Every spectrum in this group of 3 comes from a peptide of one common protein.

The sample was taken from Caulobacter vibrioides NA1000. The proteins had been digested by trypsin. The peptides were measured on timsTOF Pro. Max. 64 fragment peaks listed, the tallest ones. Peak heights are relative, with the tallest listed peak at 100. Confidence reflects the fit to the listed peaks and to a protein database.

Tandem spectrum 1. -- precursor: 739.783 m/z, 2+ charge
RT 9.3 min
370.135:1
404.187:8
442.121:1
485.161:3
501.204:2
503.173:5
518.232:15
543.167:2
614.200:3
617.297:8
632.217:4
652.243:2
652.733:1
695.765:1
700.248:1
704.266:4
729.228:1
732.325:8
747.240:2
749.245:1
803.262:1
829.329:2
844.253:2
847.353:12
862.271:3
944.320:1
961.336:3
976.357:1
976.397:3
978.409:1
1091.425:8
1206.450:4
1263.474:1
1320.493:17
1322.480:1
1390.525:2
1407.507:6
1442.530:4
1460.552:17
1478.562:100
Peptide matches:
  ASGGDDEDDVNGGDR | 99%
Fragment matches: precursor (1478.56), y13 (1320.49), y5 (518.23), y8 (847.35), y10 (1091.43), y7 (732.33), y6 (617.30), y4 (404.19), b6 (503.17), b7 (632.22), y11 (1206.45), y14 2+ (704.27), b10 (961.34), y9 (976.40), b9 (862.27), b6-H2O (485.16), b7-H2O (614.20), b8 (747.24), y5-NH3 (501.20), b9-H2O (844.25), y13-NH3 2+ (652.24), y12 (1263.47), b8-H2O (729.23), b5-H2O (370.14)

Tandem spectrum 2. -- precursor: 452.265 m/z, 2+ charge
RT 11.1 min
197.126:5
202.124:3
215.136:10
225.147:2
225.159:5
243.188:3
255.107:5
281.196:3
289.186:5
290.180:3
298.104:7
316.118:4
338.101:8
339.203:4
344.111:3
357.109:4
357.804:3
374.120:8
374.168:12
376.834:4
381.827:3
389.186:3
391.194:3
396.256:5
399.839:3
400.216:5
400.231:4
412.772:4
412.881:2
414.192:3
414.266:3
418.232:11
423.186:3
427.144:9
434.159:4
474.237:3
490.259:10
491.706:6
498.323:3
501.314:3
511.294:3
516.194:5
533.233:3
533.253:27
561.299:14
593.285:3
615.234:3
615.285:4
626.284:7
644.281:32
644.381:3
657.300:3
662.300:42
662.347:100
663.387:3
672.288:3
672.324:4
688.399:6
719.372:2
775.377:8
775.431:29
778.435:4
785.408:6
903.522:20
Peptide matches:
  KITAVTDR | 99%
Fragment matches: y6 (662.35), y7 (775.43), precursor (903.52), y5 (561.30), y3-NH3 (374.17), y4 (490.26), b2-NH3 (225.16), b4-H2O (396.26), y3 (391.19), b4 (414.27)
Probably co-isolated: ELEDEAAK [z=2] - y3 (289.19), y4 (418.23), y5 (533.25), y6 (662.30)

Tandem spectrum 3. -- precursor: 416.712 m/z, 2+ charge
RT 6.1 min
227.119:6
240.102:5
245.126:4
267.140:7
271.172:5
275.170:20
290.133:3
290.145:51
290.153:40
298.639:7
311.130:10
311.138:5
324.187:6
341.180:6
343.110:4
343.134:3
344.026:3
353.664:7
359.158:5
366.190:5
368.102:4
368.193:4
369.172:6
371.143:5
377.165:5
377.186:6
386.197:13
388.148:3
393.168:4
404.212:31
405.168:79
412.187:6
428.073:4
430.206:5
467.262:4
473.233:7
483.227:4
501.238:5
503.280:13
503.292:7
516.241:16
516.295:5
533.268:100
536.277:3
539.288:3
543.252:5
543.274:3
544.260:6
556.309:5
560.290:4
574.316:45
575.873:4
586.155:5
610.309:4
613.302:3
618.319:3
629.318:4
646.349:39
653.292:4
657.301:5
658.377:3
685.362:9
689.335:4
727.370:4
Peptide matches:
  DALKDDR | 90%
Fragment matches: y4 (533.27), y3 (405.17), y2 (290.15), y5 (646.35), y4-NH3 (516.24), y4 2+ (267.14), y5-NH3 (629.32), y3-NH3 (388.15), b5 (543.27)

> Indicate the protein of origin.
Ribonuclease E (rne, A0A0H3CAR6).

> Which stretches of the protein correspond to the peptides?
ASGGDDEDDVNGGDR (107-121), KITAVTDR (199-206), DALKDDR (422-428).

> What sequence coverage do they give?
Coverage = 30/898 residues = 3%.